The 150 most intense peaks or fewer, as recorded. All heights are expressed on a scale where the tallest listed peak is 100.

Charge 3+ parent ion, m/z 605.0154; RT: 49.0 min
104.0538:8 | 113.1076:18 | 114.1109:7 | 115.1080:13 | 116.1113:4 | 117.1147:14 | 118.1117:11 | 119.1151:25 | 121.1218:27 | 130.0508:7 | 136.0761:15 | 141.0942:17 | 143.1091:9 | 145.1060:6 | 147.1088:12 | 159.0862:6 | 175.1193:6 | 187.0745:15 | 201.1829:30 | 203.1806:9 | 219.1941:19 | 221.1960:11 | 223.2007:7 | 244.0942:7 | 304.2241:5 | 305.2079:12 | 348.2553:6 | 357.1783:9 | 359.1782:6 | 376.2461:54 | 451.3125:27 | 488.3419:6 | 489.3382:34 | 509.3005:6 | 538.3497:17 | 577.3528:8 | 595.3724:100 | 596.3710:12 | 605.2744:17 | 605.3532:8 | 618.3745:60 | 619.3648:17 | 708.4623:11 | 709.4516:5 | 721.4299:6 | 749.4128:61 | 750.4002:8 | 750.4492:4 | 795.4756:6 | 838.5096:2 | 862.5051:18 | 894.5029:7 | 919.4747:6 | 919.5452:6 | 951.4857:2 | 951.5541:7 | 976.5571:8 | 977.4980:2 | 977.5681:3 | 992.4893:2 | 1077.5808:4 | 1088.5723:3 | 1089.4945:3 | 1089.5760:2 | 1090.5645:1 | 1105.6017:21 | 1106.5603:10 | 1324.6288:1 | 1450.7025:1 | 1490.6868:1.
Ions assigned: y1 = 451.3125 | y2 = 538.3497 | y3 = 595.3724 | y4 = 708.4623 | y6 = 894.5029 | y7 = 951.5541 | b1 = 376.2461 | b2 = 489.3382 | b3 = 618.3745 | b4 = 749.4128 | b5 = 862.5051 | b7 = 976.5571 | b8 = 1105.6017 | y3-H2O = 577.3528 | a1 = 348.2553 | internal GGE = 244.0942 | internal LGGE = 357.1783 | internal MLGG = 359.1782 | M immonium = 104.0538 | reporter = 113.1076 | reporter = 114.1109 | reporter = 115.1080 | reporter = 116.1113 | reporter = 117.1147 | reporter = 118.1117 | reporter = 119.1151 | reporter = 121.1218 | y3 isotope = 596.3710 | b7 isotope = 977.5681
Putative peptide: (+304.21)-AIEMLGGELGSK(+304.21)
ID confidence: 99%
Chemical formula: C65[13C]14H137N19[15N]2O24S | Monoisotopic mass: 1812.0276 Da | Precursor mass error: -1.8 ppm | Bond coverage: 11 of 11 | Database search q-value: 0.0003 | Taxon: Homo sapiens | Residues the ladder does not order: none

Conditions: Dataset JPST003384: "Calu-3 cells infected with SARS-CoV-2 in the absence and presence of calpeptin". The sample was obtained from Homo sapiens. Sample details: strain: Calu-3; material: cells. Proteins were subjected to digestion with trypsin. These spectra were measured on TripleTOF 5600.